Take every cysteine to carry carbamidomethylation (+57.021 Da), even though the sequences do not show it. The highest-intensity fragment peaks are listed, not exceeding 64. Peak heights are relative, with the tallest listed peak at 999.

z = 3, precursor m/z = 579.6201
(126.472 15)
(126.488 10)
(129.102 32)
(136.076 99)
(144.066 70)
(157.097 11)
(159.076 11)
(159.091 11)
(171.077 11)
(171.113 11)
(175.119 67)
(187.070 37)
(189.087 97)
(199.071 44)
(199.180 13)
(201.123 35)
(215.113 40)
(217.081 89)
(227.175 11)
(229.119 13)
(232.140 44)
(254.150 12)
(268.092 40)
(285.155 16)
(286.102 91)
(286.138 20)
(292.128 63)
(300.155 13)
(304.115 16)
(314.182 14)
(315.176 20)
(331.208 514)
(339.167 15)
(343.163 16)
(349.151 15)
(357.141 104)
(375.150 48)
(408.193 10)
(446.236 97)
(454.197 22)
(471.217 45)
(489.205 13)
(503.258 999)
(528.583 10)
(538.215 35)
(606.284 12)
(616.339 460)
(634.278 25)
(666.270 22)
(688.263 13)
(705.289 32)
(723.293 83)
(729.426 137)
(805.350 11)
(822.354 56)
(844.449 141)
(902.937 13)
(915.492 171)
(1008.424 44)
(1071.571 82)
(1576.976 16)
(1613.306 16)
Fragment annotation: 175.12 [y1 +R], 232.14 [y2 +G], 331.21 [y3 +V], 446.24 [y4 +D], 503.26 [y5 +G], 616.34 [y6 +L], 729.43 [y7 +L], 844.45 [y8 +D], 915.49 [y9 +A], 1071.57 [y11 +GV], 217.08 [b2 +DT], 304.12 [b3 +S], 375.15 [b4 +A], 538.22 [b5 +Y], 666.27 [b6 +Q], 723.29 [b7 +G], 822.35 [b8 +V], 1008.42 [b10 +AD], 215.11 [y2-NH3], 314.18 [y3-NH3], 199.07 [b2-H2O], 286.10 [b3-H2O], 357.14 [b4-H2O], 705.29 [b7-H2O], 805.35 [b8-NH3], 189.09 [a2], 129.10 [internal-GV-CO], 157.10 [internal-GV], 159.08 [internal-SA], 171.11 [internal-VA], 187.07 [internal-AD], 199.18 [internal-LL-CO], 201.12 [internal-DL-CO], 227.18 [internal-LL], 229.12 [internal-DL], 285.16 [internal-QGV], 286.14 [internal-VAD], 292.13 [internal-YQ], 300.16 [internal-ADL], 343.16 [internal-GVAD], 349.15 [internal-YQG], 136.08 [Imm-Y]
Putative IDs:
1. DTSAYQGVADLLGDVGR, 99%
PTMs: none
Formula: C73H117N21O28
Share of listed intensity explained: 91%
Bonds covered: 15 of 16
Source protein: Leukotriene A(4) hydrolase (SMACR_06601, A0A8S9A0U2)
Position in protein: 604-620
Organism: Sordaria macrospora

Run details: Sample organism: Sordaria macrospora. Protein cleavage by trypsin.